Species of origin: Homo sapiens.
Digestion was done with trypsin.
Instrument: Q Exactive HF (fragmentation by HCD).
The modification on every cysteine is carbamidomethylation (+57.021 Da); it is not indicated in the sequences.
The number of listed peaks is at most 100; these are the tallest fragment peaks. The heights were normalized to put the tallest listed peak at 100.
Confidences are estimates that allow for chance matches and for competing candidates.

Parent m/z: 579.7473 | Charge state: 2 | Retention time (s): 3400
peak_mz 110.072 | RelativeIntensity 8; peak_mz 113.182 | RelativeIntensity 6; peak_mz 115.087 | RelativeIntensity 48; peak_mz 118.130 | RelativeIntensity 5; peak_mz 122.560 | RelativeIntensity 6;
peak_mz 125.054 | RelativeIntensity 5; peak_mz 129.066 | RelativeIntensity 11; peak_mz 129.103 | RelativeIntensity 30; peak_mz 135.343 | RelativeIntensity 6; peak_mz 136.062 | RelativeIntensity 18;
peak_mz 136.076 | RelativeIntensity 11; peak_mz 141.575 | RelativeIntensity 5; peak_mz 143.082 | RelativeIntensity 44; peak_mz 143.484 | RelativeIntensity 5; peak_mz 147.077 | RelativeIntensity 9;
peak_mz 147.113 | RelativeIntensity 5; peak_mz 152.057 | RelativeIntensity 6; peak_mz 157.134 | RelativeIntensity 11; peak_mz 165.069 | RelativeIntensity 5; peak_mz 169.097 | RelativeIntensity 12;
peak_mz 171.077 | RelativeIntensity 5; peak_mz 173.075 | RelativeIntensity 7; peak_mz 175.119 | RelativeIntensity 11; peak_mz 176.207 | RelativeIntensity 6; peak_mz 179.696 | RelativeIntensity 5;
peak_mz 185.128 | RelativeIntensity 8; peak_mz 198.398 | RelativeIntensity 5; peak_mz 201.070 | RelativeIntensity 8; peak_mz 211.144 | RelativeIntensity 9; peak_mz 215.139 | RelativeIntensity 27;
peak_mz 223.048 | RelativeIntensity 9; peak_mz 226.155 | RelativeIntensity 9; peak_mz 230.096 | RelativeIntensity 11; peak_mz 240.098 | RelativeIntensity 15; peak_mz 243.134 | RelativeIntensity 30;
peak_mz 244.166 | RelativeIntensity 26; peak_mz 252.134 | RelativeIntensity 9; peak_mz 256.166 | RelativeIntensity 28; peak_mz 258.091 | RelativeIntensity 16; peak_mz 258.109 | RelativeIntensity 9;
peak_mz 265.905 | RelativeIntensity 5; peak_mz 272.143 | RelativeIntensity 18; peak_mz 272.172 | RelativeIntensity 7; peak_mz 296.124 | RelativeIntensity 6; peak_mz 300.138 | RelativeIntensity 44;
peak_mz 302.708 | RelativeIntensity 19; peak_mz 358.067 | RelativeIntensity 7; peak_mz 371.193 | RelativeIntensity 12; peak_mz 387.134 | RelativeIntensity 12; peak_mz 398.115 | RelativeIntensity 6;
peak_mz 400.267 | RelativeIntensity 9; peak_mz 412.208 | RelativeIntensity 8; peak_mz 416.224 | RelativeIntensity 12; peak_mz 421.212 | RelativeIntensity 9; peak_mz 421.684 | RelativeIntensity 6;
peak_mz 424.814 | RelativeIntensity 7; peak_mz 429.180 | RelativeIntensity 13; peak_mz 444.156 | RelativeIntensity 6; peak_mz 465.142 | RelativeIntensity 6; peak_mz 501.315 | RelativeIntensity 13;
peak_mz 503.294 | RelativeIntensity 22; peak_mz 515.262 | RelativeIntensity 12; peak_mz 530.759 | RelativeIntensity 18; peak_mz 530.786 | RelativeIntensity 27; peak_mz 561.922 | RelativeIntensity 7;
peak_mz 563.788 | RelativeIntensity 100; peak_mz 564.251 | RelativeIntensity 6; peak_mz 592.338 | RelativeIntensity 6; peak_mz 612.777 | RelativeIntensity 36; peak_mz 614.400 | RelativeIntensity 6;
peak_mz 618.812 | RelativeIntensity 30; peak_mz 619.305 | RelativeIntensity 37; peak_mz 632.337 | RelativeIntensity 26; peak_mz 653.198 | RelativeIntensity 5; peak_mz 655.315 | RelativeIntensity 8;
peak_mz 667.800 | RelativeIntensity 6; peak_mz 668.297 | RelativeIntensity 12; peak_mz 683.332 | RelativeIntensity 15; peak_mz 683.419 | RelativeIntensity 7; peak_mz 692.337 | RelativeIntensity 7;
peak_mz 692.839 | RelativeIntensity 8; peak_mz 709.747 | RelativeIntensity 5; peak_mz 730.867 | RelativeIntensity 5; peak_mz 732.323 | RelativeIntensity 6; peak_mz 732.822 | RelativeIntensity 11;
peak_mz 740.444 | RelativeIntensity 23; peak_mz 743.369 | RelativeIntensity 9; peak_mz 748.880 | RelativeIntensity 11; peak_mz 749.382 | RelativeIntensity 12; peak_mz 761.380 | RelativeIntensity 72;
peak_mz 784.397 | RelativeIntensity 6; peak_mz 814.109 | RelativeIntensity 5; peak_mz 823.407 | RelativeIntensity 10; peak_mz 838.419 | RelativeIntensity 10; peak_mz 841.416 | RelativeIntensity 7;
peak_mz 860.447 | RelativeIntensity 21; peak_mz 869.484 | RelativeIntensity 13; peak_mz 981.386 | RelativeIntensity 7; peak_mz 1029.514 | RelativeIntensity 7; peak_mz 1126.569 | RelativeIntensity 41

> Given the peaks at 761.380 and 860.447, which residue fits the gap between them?
The match is valine (V): gap 99.067, residue mass 99.068.

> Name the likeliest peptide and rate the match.
S[Phospho]MVEEGTGLR (0.99)

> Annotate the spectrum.
175.119 → y1
201.070 → b2-H3PO4
300.138 → b3-H3PO4
398.115 → b3
429.180 → b4-H3PO4
503.294 → y5
530.759 → prec-H3PO4++
632.337 → y6
743.369 → y7-H2O
761.380 → y7
860.447 → y8